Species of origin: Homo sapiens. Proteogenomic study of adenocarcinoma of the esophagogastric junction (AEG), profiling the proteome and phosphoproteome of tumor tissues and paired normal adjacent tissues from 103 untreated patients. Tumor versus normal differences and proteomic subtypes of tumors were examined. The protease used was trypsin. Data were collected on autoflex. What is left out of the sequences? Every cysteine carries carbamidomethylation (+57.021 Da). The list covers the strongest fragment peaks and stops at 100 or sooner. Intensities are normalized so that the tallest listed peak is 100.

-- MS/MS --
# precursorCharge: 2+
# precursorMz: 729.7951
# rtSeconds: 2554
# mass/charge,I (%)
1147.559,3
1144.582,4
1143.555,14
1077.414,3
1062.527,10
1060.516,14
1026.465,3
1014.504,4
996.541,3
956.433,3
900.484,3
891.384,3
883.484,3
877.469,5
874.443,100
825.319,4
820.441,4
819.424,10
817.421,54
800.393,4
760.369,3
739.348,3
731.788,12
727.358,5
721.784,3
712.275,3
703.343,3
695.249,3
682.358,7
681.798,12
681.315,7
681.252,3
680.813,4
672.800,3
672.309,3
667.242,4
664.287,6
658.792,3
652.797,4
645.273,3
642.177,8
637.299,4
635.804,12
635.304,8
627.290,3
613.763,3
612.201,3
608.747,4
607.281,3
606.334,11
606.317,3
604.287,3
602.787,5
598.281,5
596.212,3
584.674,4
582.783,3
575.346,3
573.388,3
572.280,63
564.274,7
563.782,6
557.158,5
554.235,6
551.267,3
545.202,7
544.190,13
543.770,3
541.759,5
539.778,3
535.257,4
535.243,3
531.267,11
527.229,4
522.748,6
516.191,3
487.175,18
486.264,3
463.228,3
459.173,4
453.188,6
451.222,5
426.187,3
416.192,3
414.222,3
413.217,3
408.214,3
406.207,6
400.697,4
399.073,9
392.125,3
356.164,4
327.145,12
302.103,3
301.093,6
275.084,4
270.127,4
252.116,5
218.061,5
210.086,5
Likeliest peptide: GCT(+79.97)WGPNSIQMK
How sure: firm
Intensity explained: 47%
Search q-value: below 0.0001
Organism: Homo sapiens
Stretches of unproven order: G1-C2, P6-N7, S8-I9, Q10-K12
Peak labels: 218.06 [b2], 301.09 [b3-H3PO4], 399.07 [b3], 400.70 [y7-NH3 2+], 406.21 [y3], 487.18 [b4-H3PO4], 544.19 [b5-H3PO4], 572.28 [y10-H3PO4 2+], 606.33 [y5], 642.18 [b5], 680.81 [prec-H3PO4 2+], 703.34 [y6-NH3], 800.39 [y7-NH3], 817.42 [y7], 874.44 [y8], 1060.52 [y9], 1143.56 [y10-H3PO4]